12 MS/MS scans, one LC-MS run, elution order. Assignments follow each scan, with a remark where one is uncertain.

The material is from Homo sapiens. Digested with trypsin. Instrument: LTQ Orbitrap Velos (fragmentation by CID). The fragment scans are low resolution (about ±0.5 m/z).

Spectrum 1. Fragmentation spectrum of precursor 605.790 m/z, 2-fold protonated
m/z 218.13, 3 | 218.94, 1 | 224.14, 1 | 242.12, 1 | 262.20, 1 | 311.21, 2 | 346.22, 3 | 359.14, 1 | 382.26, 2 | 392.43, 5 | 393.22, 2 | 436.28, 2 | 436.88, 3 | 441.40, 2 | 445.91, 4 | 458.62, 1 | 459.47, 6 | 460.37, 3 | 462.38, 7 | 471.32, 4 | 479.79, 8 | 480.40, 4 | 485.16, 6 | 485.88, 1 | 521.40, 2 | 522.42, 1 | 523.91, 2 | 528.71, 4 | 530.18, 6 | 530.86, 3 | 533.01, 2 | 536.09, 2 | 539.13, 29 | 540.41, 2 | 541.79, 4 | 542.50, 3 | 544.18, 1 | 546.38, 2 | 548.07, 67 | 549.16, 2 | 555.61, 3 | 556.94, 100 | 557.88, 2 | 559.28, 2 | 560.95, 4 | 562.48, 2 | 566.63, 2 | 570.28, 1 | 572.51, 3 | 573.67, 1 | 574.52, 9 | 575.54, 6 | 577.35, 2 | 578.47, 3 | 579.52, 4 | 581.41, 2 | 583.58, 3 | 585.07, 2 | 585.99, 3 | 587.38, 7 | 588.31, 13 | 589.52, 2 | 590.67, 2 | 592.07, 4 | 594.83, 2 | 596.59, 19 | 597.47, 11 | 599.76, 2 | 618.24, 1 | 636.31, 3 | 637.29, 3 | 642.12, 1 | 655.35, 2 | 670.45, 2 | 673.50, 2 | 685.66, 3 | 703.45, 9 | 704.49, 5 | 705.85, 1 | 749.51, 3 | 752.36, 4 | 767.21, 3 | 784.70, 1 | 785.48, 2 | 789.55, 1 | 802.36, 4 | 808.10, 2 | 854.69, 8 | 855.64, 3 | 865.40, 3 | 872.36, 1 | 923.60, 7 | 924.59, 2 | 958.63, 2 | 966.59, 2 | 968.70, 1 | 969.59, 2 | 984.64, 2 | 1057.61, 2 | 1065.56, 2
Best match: none found

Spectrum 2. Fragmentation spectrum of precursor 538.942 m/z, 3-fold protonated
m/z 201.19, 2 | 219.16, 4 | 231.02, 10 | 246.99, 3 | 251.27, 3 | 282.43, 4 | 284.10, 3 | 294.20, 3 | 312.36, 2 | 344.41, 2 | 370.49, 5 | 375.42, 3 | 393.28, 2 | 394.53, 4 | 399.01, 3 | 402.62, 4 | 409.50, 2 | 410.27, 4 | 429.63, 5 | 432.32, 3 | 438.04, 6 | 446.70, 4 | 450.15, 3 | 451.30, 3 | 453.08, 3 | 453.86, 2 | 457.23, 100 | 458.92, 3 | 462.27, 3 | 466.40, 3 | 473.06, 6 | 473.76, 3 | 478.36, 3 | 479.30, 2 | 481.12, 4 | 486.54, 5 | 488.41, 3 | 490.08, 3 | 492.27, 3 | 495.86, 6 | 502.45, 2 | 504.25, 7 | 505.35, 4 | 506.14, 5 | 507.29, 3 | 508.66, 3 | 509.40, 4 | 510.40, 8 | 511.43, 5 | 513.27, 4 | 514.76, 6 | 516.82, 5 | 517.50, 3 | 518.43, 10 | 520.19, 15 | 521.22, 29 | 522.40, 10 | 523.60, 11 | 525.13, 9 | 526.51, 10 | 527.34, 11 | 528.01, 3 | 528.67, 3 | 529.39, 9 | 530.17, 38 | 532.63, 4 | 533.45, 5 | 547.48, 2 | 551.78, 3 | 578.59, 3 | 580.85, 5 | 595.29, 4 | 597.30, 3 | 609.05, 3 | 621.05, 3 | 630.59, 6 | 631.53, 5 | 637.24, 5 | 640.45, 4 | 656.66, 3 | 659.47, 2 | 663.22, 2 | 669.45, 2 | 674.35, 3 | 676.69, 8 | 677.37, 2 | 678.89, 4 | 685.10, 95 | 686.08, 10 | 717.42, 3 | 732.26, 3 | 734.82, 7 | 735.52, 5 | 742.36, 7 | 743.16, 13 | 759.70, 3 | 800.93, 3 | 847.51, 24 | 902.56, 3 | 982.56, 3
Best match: MDPLRNEEEVRVK
Posterior probability: 95%
Cleavages seen: 1 of 12; From protein: Polycomb group RING finger protein 1 (PCGF1, Q9BSM1); Organism: Homo sapiens
Ion assignments: 246.99 -> b2 | 685.10 -> y11++

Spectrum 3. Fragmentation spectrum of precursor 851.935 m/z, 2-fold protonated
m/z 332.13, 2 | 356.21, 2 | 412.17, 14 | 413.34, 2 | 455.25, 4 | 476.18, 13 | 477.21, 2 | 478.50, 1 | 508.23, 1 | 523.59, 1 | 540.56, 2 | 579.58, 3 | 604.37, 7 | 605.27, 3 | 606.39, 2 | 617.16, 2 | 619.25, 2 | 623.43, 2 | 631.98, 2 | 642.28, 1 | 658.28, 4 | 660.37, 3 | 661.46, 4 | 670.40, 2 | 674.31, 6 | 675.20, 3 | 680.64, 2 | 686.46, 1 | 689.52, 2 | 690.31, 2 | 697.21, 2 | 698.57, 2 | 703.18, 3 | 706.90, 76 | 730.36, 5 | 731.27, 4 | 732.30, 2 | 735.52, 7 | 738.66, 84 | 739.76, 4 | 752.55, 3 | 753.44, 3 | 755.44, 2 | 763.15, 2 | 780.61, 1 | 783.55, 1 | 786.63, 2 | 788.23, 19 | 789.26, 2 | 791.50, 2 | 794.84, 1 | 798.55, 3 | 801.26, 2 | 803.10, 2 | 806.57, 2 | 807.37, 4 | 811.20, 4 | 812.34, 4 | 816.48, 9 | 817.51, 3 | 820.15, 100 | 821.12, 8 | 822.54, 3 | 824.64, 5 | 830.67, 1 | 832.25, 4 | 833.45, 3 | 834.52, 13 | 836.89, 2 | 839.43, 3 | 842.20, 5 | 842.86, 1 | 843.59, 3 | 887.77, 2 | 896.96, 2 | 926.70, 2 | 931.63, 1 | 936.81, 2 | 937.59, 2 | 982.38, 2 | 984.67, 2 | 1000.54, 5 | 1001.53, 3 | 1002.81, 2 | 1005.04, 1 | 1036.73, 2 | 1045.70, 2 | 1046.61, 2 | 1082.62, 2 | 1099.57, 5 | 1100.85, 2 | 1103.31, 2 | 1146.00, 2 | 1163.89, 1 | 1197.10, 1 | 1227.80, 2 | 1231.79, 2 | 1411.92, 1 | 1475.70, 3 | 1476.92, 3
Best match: NIPM[Oxidation]SVNDIVKPGM[Oxidation]R
Posterior probability: 95%
Cleavages seen: 7 of 14; From protein: DnaJ homolog subfamily B member 4 (DNAJB4, Q9UDY4); Organism: Homo sapiens
Ion assignments: 455.25 -> b4-NH3 | 476.18 -> y4 | 477.21 -> y4 13C | 604.37 -> y5 | 605.27 -> y5 13C | 658.28 -> b6 | 738.66 -> y13++ | 755.44 -> b7-NH3 | 816.48 -> y7 | 817.51 -> y7 13C | 1000.54 -> b9 | 1001.53 -> b9 13C | 1045.70 -> y9 | 1099.57 -> b10 | 1227.80 -> b11 | 1231.79 -> y11 | 1475.70 -> y13

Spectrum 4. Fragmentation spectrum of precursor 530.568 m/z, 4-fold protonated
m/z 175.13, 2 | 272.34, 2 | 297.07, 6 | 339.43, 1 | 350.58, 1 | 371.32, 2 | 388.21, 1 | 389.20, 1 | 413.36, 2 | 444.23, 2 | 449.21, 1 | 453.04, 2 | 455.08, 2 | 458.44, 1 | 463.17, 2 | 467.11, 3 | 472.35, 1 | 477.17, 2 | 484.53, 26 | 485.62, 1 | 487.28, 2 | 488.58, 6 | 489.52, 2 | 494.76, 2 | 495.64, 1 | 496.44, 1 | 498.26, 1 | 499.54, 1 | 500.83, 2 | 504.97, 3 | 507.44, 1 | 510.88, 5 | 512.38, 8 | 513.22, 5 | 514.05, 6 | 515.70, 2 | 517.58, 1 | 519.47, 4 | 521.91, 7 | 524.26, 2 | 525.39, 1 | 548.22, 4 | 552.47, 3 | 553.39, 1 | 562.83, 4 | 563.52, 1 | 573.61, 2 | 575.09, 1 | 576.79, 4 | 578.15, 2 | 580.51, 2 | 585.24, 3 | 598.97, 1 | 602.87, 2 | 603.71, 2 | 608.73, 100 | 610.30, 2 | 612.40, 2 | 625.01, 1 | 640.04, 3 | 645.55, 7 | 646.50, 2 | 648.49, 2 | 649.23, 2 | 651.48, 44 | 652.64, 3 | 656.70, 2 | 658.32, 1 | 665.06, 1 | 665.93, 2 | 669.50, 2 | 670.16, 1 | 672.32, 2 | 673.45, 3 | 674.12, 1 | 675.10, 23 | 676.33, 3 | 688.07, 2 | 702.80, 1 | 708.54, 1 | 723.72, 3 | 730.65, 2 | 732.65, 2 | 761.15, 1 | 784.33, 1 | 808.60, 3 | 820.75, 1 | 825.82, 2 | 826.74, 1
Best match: AVSLLTSPAAGIKTVDPLPLR
Posterior probability: 90%
Cleavages seen: 1 of 20; From protein: Nuclear protein MDM1 (MDM1, Q8TC05); Organism: Homo sapiens
Ion assignments: 484.53 -> b5 or b11++ | 585.24 -> b6

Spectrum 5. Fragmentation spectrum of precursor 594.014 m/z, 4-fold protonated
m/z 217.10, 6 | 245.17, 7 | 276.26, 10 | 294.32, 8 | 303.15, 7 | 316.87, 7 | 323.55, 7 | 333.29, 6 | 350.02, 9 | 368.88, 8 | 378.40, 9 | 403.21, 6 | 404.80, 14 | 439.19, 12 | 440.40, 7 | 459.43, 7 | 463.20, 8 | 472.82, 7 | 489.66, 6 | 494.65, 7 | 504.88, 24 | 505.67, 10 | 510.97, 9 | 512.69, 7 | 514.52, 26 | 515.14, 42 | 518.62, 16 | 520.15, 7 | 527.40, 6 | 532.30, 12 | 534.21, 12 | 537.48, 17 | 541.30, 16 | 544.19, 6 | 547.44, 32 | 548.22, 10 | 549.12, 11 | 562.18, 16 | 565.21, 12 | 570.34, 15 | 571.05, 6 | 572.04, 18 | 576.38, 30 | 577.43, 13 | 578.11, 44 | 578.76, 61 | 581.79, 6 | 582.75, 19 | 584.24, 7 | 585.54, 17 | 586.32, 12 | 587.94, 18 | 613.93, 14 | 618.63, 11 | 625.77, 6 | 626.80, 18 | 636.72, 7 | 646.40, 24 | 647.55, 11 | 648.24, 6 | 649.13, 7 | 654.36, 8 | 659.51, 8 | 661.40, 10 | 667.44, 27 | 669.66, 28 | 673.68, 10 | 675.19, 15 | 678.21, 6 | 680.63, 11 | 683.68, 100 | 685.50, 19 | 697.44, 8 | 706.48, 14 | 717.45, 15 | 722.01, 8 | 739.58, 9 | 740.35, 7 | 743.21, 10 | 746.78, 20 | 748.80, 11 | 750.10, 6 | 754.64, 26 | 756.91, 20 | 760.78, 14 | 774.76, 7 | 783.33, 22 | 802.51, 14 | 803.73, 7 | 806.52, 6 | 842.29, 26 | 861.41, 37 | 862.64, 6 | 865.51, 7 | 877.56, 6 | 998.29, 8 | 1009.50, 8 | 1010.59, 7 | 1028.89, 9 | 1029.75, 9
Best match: HDKYM[Oxidation]ADMDELFSQVDEKR
Posterior probability: 98%
Cleavages seen: 10 of 18; From protein: E3 ubiquitin-protein ligase CHIP (STUB1, Q9UNE7); Organism: Homo sapiens
Ion assignments: 303.15 -> y2 | 439.19 -> b7++ | 544.19 -> b4 | 547.44 -> y4 | 625.77 -> y10++ | 626.80 -> b10++ | 646.40 -> y5 | 647.55 -> y5 13C | 683.68 -> y11++ or b11++ | 756.91 -> b12++ | 806.52 -> y13++ | 842.29 -> y14++ | 861.41 -> y7 | 877.56 -> b7

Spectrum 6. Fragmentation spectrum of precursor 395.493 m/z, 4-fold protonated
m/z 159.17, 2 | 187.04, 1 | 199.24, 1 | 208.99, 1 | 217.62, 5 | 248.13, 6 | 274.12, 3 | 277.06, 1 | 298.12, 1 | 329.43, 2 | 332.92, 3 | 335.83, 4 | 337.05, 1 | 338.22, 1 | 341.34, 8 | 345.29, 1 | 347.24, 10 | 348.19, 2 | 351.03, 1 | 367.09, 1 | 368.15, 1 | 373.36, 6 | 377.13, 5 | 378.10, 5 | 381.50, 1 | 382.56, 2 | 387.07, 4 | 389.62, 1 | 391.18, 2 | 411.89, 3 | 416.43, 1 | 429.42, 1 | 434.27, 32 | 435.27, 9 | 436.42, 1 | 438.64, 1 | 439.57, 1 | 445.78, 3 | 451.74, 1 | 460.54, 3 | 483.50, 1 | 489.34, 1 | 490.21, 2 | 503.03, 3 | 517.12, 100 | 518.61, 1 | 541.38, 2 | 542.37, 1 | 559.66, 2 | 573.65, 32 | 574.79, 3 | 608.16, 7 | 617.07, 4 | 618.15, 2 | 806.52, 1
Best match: LLKADLHGAIISVTK
Posterior probability: 99%
Cleavages seen: 6 of 14; From protein: Ribonuclease P protein subunit p29 (POP4, O95707); Organism: Homo sapiens
Ion assignments: 217.62 -> y4++ | 248.13 -> y2 | 347.24 -> y3 | 434.27 -> y4 | 435.27 -> y4 13C | 460.54 -> b9++ | 517.12 -> b10++ | 541.38 -> b5 | 542.37 -> b5 13C | 573.65 -> b11++ | 617.07 -> b12++

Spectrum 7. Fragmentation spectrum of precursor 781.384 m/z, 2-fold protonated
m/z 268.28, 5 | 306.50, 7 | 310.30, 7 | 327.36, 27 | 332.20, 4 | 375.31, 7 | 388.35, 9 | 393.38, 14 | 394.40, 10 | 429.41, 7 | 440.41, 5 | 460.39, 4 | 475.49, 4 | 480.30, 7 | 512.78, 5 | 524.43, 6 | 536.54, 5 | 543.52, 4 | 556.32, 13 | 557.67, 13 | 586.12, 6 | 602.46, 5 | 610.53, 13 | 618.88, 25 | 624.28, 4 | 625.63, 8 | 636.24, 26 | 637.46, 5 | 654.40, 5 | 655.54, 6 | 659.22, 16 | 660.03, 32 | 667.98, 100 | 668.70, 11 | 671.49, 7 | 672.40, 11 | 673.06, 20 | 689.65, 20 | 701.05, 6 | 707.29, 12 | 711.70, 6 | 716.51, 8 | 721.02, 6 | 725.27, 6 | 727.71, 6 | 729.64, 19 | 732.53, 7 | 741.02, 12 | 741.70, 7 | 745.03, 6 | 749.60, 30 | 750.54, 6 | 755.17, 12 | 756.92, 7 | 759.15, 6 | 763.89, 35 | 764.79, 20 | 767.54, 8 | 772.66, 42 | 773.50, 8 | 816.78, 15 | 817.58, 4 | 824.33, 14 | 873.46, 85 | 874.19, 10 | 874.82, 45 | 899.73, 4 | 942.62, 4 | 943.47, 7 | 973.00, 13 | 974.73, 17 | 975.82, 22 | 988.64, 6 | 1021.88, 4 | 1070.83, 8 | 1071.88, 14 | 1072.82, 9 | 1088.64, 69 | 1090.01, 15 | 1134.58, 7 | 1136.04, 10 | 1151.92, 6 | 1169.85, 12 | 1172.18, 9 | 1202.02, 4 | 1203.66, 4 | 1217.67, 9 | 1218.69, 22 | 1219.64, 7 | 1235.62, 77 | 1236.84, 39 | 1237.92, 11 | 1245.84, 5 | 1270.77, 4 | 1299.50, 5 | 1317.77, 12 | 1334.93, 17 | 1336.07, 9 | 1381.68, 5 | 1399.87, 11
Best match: NLVM[Oxidation]NTGPYYFVK
Posterior probability: 99%
Cleavages seen: 8 of 12; From protein: Ribonuclease P protein subunit p40 (RPP40, O75818); Organism: Homo sapiens
Ion assignments: 310.30 -> b3-NH3 | 327.36 -> b3 | 375.31 -> y3-H2O | 393.38 -> y3 | 556.32 -> y4 | 667.98 -> y11++ | 671.49 -> b6-H2O | 672.40 -> b6-NH3 | 689.65 -> b6 | 772.66 -> parent-H2O++ | 816.78 -> y6 | 873.46 -> y7 | 974.73 -> y8 | 988.64 -> b9-H2O | 1088.64 -> y9 | 1169.85 -> b10 | 1217.67 -> y10-H2O | 1218.69 -> y10-NH3 | 1219.64 -> y10-NH3 13C | 1235.62 -> y10 | 1317.77 -> y11-NH3 | 1334.93 -> y11 | 1336.07 -> y11 13C

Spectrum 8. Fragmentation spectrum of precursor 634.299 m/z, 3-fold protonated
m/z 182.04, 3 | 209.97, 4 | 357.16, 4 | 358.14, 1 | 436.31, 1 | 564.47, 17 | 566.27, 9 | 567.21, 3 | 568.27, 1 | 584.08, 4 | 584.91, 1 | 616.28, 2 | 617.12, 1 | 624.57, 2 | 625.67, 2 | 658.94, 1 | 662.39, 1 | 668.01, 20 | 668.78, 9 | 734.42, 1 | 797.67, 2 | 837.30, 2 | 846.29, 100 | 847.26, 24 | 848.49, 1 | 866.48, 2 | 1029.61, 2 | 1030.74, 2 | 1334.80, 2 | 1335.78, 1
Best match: [Gln->pyro-Glu]-QVPGSDPAHYEFLWGSK
Posterior probability: 90%
Cleavages seen: 5 of 16; From protein: Melanoma-associated antigen 9 (MAGEA9, P43362); Organism: Homo sapiens
Ion assignments: 564.47 -> y15+++ | 584.08 -> y9++ | 668.01 -> y11++ | 846.29 -> y15++ | 866.48 -> y7 | 1029.61 -> y8 | 1030.74 -> y8 13C | 1334.80 -> y11 | 1335.78 -> y11 13C

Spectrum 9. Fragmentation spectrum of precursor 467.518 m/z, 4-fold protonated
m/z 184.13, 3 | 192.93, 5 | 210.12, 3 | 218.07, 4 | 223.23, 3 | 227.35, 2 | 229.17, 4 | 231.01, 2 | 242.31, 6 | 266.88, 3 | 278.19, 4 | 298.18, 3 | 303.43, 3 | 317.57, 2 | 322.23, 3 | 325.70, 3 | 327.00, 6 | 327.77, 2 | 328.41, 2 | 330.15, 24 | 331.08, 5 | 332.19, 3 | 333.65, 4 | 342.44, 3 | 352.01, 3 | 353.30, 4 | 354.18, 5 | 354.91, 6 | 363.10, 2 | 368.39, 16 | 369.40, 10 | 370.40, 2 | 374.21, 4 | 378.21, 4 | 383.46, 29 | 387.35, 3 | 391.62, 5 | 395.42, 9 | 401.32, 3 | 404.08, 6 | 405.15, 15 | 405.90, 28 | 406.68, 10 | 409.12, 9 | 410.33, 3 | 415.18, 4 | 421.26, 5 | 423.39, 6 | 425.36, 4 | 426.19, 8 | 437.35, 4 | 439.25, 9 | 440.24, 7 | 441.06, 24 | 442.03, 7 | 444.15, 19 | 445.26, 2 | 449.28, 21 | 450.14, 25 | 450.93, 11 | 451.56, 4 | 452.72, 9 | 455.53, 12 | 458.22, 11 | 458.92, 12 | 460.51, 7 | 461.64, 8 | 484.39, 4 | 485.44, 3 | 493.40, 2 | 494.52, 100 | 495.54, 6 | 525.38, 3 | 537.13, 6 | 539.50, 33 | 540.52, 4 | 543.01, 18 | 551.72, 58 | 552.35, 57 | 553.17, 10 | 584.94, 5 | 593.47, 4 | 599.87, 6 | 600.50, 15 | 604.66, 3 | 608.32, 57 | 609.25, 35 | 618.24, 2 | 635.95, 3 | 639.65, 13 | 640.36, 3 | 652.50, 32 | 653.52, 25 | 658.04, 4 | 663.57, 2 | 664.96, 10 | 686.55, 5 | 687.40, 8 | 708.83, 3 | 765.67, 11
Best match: KLPSLLLDPTEETVRR
Posterior probability: 99%
Cleavages seen: 6 of 15; From protein: Transcription factor E2F6 (E2F6, O75461); Organism: Homo sapiens
Ion assignments: 242.31 -> b2 | 330.15 -> y8+++ | 383.46 -> b7++ | 395.42 -> y6++ | 441.06 -> b8++ | 494.52 -> y8++ | 539.50 -> b5 | 540.52 -> b5 13C | 543.01 -> y14+++ or y9-H2O++ | 551.72 -> y9++ | 608.32 -> y10++ | 652.50 -> b6 | 664.96 -> y11++ | 765.67 -> b7

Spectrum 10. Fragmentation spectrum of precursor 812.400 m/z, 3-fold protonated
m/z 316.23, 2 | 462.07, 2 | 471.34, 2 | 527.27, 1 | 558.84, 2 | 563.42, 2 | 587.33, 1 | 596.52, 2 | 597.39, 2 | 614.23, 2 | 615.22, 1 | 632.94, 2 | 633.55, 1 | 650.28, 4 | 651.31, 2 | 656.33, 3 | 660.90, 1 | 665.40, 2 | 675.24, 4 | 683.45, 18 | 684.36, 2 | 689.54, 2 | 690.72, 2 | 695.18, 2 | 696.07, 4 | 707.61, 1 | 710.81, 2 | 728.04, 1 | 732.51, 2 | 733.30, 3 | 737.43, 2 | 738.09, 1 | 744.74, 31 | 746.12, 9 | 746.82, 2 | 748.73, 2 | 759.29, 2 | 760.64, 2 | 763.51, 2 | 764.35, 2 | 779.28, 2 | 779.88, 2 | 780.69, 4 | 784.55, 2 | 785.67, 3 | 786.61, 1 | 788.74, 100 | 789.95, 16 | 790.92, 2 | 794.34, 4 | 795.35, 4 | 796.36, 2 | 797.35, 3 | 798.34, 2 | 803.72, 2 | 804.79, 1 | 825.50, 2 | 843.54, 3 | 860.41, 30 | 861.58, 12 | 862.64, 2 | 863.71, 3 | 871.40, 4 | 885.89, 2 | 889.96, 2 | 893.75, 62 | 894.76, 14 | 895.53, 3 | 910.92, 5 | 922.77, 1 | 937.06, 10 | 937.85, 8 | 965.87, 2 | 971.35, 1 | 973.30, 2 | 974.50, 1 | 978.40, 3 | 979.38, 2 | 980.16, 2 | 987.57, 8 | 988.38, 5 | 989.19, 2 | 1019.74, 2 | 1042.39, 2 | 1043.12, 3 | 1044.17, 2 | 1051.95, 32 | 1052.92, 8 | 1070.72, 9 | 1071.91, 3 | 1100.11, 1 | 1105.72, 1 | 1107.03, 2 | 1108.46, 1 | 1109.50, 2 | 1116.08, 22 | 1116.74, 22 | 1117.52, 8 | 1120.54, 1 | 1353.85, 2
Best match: KAAAEKPEEQGPEPLPISTQEW
Posterior probability: 99%
Cleavages seen: 10 of 21; From protein: SIN3-HDAC complex-associated factor (SINHCAF, Q9NP50); Organism: Homo sapiens
Ion assignments: 462.07 -> y3 | 650.28 -> y5 | 651.31 -> y5 13C | 683.45 -> b13++ | 744.74 -> b21+++ | 763.51 -> y6 | 788.74 -> b15++ | 825.50 -> b8 | 860.41 -> y7 | 861.58 -> y7 13C | 893.75 -> b17++ | 937.06 -> b18++ | 987.57 -> b19++ | 1051.95 -> b20++ | 1070.72 -> y9 | 1071.91 -> y9 13C | 1116.08 -> b21++ | 1353.85 -> y12

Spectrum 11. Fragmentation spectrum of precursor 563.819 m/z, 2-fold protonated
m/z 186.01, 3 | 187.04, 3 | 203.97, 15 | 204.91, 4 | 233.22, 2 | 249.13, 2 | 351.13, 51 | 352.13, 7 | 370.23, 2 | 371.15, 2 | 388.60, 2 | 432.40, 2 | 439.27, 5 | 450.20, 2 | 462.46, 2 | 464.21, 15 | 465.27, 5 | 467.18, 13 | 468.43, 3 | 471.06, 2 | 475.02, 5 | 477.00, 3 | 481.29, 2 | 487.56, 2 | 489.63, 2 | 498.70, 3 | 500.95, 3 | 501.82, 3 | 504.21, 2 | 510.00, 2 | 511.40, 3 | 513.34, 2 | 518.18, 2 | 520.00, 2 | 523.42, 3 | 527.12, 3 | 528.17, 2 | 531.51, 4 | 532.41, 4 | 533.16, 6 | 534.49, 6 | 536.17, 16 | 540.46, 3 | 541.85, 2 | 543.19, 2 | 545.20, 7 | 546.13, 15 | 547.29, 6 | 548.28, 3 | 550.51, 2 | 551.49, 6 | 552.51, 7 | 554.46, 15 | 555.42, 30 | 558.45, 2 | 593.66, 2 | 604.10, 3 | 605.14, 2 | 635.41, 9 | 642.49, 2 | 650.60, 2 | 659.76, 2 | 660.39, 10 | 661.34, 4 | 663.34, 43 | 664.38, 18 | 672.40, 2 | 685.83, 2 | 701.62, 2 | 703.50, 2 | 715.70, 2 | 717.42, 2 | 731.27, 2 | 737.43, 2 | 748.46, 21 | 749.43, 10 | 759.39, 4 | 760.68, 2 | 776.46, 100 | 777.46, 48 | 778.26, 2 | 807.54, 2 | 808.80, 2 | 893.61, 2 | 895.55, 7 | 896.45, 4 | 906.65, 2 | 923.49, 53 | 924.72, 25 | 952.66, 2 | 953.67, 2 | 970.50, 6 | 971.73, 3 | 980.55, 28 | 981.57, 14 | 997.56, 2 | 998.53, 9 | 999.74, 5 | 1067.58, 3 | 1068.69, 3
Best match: RYFPVIFGK
Posterior probability: 99%
Cleavages seen: 6 of 8; From protein: Melanoma-associated antigen 9 (MAGEA9, P43362); Organism: Homo sapiens
Ion assignments: 187.04 -> y2-NH3 | 203.97 -> y2 | 351.13 -> y3 | 352.13 -> y3 13C | 439.27 -> a3 | 464.21 -> y4 | 465.27 -> y4 13C | 467.18 -> b3 | 635.41 -> a5 | 660.39 -> y6 | 661.34 -> y6 13C | 663.34 -> b5 | 664.38 -> b5 13C | 748.46 -> a6 | 759.39 -> b6-NH3 | 776.46 -> b6 | 777.46 -> b6 13C | 895.55 -> a7 | 923.49 -> b7 | 970.50 -> y8 | 980.55 -> b8 | 981.57 -> b8 13C

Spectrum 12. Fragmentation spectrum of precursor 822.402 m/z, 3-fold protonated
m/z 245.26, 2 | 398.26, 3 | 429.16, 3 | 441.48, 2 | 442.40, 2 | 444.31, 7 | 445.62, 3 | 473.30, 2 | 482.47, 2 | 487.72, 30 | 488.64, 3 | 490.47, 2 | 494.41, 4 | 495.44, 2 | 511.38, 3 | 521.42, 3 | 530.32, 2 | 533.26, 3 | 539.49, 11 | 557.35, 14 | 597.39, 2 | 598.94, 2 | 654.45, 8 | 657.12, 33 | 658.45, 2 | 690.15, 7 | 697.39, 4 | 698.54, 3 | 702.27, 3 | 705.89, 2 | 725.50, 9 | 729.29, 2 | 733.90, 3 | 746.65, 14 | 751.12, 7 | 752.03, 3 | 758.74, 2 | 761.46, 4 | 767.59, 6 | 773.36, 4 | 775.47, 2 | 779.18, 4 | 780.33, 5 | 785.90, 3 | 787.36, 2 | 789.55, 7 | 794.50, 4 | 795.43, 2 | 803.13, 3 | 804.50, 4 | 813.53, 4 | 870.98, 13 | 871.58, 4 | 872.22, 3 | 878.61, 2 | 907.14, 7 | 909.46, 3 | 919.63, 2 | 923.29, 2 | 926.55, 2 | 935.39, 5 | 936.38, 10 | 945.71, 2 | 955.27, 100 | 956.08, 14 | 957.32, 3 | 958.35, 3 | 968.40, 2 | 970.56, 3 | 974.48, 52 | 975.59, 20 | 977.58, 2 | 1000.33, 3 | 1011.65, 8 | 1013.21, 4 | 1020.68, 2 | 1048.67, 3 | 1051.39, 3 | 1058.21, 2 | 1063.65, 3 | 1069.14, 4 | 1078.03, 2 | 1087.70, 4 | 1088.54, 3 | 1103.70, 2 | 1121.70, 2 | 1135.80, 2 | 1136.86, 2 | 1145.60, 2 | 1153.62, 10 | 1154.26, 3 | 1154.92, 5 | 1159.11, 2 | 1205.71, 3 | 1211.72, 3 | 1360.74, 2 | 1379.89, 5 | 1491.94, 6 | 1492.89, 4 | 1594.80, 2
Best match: AGSVELPAPSPM[Oxidation]PQLPPDTLEM[Oxidation]R
Posterior probability: 90%
Cleavages seen: 9 of 22; From protein: Ribonuclease P protein subunit p25-like protein (RPP25L, Q8N5L8); Organism: Homo sapiens
Ion assignments: 444.31 -> b5 | 487.72 -> y8++ | 539.49 -> b6-H2O | 557.35 -> b6 | 654.45 -> b7 | 657.12 -> y11++ | 725.50 -> b8 | 746.65 -> b15++ | 780.33 -> y6 | 804.50 -> b9-H2O | 870.98 -> y15++ | 909.46 -> b10 | 955.27 -> y17++ | 974.48 -> y8 | 975.59 -> y8 13C | 1011.65 -> y18++ | 1087.70 -> y9 | 1088.54 -> y9 13C | 1153.62 -> b12 | 1360.74 -> b14-H2O | 1491.94 -> b15 | 1492.89 -> b15 13C